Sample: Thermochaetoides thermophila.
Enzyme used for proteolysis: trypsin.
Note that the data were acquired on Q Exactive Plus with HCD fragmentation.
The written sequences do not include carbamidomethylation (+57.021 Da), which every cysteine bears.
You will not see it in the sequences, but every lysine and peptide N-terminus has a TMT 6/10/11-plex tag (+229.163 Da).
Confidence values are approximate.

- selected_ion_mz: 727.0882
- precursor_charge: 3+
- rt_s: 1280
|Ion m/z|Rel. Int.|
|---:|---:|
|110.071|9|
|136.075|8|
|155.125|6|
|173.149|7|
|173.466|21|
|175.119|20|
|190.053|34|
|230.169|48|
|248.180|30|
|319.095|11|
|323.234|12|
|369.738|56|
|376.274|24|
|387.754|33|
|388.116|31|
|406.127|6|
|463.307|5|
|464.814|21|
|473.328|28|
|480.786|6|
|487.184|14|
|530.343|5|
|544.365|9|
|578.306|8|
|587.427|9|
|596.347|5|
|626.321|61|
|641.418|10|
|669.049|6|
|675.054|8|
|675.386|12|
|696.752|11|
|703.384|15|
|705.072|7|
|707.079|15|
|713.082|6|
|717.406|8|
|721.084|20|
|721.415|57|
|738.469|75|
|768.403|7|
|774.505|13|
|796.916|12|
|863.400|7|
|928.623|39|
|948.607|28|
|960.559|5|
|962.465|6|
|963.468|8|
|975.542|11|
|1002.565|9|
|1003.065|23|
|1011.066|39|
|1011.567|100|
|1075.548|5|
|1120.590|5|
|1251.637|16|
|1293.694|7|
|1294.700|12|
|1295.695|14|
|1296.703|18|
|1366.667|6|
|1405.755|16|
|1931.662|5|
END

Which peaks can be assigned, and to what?
y1: 175.12
whole tag: 230.17
y3++: 323.23
y4++: 387.75
b4++: 464.81
y6++: 480.79
b1: 587.43
y8++: 626.32
b8++: 703.38
prec-H2O+++: 721.08
prec-NH3+++: 721.42
y4: 774.51
y11++: 796.92
b4: 928.62
y6: 960.56
b11++: 1003.07
y7: 1120.59
y8: 1251.64
y9: 1366.67
b8: 1405.76

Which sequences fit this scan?
KLLDMCADELKR, confident

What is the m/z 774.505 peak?
Peak m/z 774.505 -> y4: the last 4 residues (ELKR), charge 1+.

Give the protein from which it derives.
Proteasome subunit beta (CTHT_0065060, G0SG52, Chaetomium thermophilum), residues 138 to 149.

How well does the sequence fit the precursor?
Computed m/z 727.0897, giving -2.1 ppm error.